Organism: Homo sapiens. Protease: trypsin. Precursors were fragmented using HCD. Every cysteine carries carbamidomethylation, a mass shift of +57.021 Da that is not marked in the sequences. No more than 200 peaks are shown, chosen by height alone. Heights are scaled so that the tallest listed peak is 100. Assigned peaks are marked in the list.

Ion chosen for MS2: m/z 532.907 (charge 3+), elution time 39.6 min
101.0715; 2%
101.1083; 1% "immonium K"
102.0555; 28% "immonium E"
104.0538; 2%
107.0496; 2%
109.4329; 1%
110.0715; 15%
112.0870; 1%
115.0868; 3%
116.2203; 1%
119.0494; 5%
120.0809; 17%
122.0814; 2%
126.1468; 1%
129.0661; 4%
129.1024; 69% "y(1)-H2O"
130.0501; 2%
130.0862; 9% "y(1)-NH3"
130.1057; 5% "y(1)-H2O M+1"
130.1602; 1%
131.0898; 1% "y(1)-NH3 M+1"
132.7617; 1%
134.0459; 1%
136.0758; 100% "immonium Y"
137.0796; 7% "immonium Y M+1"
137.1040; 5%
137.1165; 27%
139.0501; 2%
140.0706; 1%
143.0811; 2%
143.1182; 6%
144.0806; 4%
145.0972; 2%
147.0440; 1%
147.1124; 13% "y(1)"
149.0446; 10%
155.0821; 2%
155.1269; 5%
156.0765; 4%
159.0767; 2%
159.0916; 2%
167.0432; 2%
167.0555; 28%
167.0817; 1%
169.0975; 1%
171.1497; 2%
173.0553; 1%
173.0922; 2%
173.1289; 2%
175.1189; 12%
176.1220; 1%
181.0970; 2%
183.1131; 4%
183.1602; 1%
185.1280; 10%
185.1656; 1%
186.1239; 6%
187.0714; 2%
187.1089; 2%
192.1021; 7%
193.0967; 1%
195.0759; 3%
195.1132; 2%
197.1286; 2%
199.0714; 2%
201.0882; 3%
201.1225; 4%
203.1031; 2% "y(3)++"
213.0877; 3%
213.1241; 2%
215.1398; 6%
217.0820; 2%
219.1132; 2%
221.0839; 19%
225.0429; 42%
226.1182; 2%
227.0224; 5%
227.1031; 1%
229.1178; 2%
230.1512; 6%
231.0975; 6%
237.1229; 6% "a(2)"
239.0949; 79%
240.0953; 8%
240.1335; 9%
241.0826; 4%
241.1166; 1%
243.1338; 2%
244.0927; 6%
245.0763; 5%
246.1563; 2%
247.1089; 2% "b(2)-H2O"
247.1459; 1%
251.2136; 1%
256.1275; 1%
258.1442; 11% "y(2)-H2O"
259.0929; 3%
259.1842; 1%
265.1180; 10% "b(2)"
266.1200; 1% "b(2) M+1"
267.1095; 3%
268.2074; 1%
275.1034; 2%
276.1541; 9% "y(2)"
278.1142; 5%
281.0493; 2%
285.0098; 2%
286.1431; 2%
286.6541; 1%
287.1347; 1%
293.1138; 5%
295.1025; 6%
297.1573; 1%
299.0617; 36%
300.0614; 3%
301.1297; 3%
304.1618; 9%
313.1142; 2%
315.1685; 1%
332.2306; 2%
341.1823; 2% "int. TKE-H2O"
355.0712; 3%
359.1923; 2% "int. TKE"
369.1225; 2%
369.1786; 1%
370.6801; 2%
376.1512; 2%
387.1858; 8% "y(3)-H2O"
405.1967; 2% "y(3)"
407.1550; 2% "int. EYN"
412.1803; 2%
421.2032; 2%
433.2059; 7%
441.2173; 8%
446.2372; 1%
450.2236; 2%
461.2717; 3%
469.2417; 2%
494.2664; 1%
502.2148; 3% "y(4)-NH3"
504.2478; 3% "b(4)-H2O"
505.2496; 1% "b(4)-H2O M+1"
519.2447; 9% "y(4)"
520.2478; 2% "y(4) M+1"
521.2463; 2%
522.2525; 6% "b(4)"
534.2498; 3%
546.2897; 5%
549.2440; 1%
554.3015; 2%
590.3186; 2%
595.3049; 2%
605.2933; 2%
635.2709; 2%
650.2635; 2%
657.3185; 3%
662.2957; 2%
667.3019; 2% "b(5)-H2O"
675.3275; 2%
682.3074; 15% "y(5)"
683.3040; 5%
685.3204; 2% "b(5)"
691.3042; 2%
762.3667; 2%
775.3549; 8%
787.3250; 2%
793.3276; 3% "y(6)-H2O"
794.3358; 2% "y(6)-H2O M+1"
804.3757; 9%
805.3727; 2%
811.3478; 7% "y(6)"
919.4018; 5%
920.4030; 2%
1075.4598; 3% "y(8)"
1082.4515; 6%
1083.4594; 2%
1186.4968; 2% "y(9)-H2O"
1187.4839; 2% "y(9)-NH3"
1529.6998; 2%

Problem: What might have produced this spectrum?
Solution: YTKEYTEYNEEK (prob. 0.99)